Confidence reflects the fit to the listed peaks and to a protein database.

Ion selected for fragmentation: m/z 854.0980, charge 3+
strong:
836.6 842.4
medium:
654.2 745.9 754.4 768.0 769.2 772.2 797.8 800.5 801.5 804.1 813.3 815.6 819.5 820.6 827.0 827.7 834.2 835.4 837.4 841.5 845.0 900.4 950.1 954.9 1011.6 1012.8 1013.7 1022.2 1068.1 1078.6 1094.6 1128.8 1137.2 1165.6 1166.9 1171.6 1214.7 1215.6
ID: GFEALTEIQNLLDDTGNQELALR (confidence 0.60)
Peak assignments:
ion	m/z
b21²⁺	1137.2
y19²⁺	1078.6
y18²⁺	1022.2
y8	900.4

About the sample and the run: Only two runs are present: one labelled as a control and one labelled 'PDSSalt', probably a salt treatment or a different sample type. Digestion of the proteins employed trypsin. Fragmentation used: CID. The fragment scans are low resolution (about ±0.5 m/z).